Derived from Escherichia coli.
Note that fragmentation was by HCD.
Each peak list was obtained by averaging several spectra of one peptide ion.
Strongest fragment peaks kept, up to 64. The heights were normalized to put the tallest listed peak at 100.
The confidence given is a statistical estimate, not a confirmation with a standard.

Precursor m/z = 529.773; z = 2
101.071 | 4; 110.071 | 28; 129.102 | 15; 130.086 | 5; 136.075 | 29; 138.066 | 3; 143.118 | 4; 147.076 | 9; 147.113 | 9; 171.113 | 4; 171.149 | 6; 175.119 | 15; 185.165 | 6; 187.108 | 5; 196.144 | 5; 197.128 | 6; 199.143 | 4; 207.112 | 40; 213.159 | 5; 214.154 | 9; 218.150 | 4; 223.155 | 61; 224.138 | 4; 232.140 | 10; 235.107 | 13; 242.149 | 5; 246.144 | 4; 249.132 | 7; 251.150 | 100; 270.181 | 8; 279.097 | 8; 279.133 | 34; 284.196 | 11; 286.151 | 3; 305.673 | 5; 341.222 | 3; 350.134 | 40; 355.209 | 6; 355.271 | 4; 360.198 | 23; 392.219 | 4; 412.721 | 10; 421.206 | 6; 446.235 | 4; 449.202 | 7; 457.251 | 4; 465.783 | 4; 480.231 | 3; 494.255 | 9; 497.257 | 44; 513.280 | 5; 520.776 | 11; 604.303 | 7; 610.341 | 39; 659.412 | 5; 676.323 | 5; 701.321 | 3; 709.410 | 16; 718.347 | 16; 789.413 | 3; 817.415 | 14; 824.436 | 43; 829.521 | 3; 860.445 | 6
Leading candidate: AYDVLHGQR
Estimated probability: 99%
Modified residues: none
Intensity explained: 69%
Backbone bonds with an ion: 7 of 8
Protein match: Periplasmic beta-glucosidase (bglX, P33363)
Peak labels: y1 at 175.119 | y3 at 360.198 | y4 at 497.257 | y4++ at 249.132 | y5 at 610.341 | y5++ at 305.673 | y6 at 709.410 | y6++ at 355.209 | y7 at 824.436 | y7++ at 412.721 | y8++ at 494.255 | b2 at 235.107 | b3 at 350.134 | b4 at 449.202 | y2-NH3 at 286.151 | y4-NH3 at 480.231 | a2 at 207.112 | a4 at 421.206 | internal VL-CO at 185.165 | internal VL at 213.159 | internal LH-CO at 223.155 | internal LH at 251.150 | internal YD at 279.097 | imm(Q) at 101.071 | imm(H) at 110.071 | imm(Y) at 136.075